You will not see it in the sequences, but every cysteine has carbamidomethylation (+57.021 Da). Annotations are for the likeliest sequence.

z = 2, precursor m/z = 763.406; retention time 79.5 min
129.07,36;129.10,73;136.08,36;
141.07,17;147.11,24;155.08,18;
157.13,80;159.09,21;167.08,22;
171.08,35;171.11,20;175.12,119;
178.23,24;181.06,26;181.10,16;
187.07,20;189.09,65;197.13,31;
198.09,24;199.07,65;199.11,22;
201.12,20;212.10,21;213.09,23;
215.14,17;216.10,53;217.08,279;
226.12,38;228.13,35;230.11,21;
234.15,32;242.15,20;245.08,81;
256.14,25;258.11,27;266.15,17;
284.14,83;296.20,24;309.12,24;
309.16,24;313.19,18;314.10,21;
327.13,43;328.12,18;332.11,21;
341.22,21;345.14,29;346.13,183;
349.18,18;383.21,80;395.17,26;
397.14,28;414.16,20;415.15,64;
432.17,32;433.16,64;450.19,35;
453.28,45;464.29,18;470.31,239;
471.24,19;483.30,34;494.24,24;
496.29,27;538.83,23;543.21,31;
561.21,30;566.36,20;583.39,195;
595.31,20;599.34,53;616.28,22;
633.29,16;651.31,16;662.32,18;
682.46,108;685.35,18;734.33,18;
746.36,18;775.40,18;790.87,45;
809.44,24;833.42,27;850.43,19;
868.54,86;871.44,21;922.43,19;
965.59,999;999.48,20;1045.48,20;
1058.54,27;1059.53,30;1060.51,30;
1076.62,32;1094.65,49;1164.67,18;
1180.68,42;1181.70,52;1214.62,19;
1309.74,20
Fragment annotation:
175.12	y1
470.31	y4
583.39	y5
682.46	y6
868.54	y7
965.59	y8
483.30	y8^2
1180.68	y10
1309.74	y11
217.08	b2
346.13	b3
433.16	b4
561.21	b5
453.28	y4-NH3
566.36	y5-NH3
1076.62	y9-NH3
199.07	b2-H2O
328.12	b3-H2O
415.15	b4-H2O
543.21	b5-H2O
189.09	a2
197.13	int(PV)
198.09	int(SQ-H2O)
216.10	int(SQ)
226.12	int(QP)
245.08	int(DE)
256.14	int(PW-CO)
284.14	int(PW)
296.20	int(PVV)
314.10	int(DES-H2O)
327.13	int(ESQ-H2O)
332.11	int(DES)
345.14	int(ESQ)
383.21	int(PWV)
496.29	int(PWVL)
159.09	W immonium
Rank 1: TDESQPWVLPVVR
Assignment confidence: 99%
Molecular formula: C69H108N18O21 | Theoretical neutral mass: 1524.7936 Da | Protein: Aspartate aminotransferase, cytoplasmic (Got1, P05201) | Protein positions: 43-55 | Organism: Mus musculus | Observed mass: 1524.797 Da | Order taken from the database: T1-D2, P10-V12

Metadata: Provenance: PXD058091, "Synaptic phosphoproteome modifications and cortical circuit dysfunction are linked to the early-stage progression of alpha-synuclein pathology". Sampled organism(s): Mus musculus. Sample details: strain: C57; material: sensorimotor cortex homogenate; treatment: alpha-synuclein preformed fibrils; time: 3 months post-injection; extract: phosphopeptide enrichment (PolyMAC). The peptides result from digestion with trypsin. Setup: Orbitrap Fusion Lumos, HCD.